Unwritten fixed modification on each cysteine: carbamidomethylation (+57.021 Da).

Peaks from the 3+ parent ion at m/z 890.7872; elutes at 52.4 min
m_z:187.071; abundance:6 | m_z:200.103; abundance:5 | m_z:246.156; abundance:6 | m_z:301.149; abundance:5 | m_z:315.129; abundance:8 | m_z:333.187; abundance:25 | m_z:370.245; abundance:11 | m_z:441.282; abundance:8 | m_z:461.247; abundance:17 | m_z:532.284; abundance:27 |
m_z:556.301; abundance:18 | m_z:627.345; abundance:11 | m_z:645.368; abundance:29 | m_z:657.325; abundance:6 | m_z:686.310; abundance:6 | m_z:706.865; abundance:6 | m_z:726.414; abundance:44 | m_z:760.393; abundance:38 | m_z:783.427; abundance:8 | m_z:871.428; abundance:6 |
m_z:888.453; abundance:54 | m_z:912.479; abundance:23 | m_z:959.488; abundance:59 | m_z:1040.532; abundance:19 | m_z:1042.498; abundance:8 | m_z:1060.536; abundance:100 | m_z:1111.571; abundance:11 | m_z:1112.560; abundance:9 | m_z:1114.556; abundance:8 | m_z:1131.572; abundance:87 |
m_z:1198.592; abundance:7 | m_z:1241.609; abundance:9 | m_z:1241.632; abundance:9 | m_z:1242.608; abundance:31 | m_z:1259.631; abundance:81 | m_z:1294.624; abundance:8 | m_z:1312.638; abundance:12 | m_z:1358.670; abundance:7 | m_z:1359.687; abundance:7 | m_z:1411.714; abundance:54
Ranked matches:
1. KAAVADAVGEQASNVQATAQDLAQSAR - 99%
Formula: C109H184N36O42
Calculated monoisotopic mass: 2669.3369 Da
Precursor mass error: +1.1 ppm
Share of listed intensity explained: 89%
Bond coverage: 19 of 26
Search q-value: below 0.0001
Species: Sordaria macrospora
Marked peaks: y2 = 246.156, y3 = 333.187, y4 = 461.247, y5 = 532.284, y6 = 645.368, y7 = 760.393, y8 = 888.453, y9 = 959.488, y10 = 1060.536, y11 = 1131.572, y12 = 1259.631, b4 = 370.245, b5 = 441.282, b7 = 627.345, b8 = 726.414, b10 = 912.479, b11 = 1040.532, b12 = 1111.571, b14 = 1312.638, b15 = 1411.714, y8-NH3 = 871.428, y11-NH3 = 1114.556, y12-H2O = 1241.632, y12-NH3 = 1242.608, int(AD) = 187.071, int(QA) = 200.103, int(SNV) = 301.149, int(GEQ) = 315.129

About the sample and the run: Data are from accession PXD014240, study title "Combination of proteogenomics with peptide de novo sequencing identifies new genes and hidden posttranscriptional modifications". Organism of origin: Sordaria macrospora. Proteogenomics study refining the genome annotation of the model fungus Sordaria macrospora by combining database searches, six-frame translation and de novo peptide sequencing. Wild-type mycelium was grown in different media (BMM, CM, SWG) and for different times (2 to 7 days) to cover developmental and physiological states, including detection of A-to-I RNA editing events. Sample details: strain: R19027 (wild type); genotype: wild type; genome: PRJNA391581; material: mycelium; time: 7 days; medium: BMM liquid medium; method: trypsin digestion, pH 8. Proteins were cut into peptides with trypsin.